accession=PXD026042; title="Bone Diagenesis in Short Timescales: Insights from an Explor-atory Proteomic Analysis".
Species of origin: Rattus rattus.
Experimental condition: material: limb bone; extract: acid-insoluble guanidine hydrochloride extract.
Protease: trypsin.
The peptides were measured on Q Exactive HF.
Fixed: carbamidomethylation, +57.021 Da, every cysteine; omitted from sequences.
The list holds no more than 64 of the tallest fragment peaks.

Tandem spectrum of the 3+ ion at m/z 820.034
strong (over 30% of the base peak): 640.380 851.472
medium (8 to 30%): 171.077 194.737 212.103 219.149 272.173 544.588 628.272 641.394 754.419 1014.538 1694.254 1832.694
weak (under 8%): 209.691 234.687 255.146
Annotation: 272.173 is y_2 +PR, 640.380 is y_6, 754.419 is y_7 +N, 851.472 is y_8 +P, 1014.538 is y_9 +Y, 255.146 is y_2-NH3, 219.149 is a_2, 212.103 is int PN
Candidate: VFCNM(ox)ETGETCVYPNPATVPR
Estimated probability: 0.90
Mods: oxidation on M5
Calculated monoisotopic mass: 2457.0763 Da
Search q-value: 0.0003
Precursor neutral mass: 2457.080 Da
Stretches of unproven order: V1-V12, P16-V19, P20-R21